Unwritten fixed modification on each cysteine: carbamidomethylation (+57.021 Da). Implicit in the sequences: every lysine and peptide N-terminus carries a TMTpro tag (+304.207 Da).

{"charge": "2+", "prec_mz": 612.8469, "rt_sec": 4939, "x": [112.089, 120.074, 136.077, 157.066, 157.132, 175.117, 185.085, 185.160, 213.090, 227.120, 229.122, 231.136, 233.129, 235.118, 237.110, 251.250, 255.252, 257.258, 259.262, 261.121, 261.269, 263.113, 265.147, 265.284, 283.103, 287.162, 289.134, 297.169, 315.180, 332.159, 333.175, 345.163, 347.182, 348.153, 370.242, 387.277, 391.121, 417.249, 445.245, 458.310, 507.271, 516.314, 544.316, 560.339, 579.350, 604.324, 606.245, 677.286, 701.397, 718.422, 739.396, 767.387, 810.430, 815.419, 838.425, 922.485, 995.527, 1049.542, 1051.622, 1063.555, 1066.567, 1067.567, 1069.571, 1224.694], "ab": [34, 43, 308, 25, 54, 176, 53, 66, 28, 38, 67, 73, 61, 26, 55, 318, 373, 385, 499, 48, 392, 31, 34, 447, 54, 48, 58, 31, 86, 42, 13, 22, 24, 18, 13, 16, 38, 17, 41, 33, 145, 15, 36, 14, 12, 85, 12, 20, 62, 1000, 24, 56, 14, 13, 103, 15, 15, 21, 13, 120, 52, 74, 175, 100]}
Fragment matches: 175.117: y1 | 458.310: y4 | 718.422: y6 | 507.271: b2 | 604.324: b3 | 767.387: b4 | 838.425: b5 | 370.242: y3-NH3 | 701.397: y6-NH3 | 739.396: a4 | 810.430: a5 | 1224.694: precursor | 332.159: internal PYA | 445.245: internal PYAL | 136.077: Y immonium
Best hit: SDPYALVR - probable, 95%
Modified residues: only the fixed ones; Mass error: -3.5 ppm; Explained intensity: 35%; Bond coverage: 5 of 7; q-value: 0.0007; From protein: Extended synaptotagmin-1 (Esyt1, A0A8C2MCB3); Protein's organism: Cricetulus griseus; Neutral mass: 1223.679 Da

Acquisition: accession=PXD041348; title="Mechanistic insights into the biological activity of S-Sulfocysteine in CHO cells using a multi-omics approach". In terms of species, the sample is from Cricetulus griseus. The digestion used trypsin. The measurements were made on timsTOF Pro.